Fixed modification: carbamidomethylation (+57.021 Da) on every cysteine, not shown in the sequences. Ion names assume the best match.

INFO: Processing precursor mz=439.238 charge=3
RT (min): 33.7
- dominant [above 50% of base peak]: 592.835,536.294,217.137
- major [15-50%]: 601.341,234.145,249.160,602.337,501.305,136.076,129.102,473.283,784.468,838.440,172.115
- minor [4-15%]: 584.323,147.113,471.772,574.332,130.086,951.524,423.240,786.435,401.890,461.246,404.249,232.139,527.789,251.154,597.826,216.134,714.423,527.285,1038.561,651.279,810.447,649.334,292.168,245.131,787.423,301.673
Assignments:
y1-H2O 129.102
y1-NH3 130.086
y1 147.113
y2-H2O 216.134
a2 217.137
y2 234.145
b2 245.131
y5^2+ 251.154
y4 404.249
y9^2+ 471.772
y5 501.305
y10-H2O^2+ 527.285
y10-H2O^2+ 13C 527.789
y10^2+ 536.294
y11-NH3^2+ 584.323
y11^2+ 592.835
y8 786.435
Putative peptide: MLERPSTPGLSK (very strong)
Explained intensity: 58%
Protein match: Transcription initiation factor TFIID subunit 2 (TAF2, Q6P1X5)
Location: 1064-1075

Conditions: Sample species: Homo sapiens. The method of fragmentation was HCD.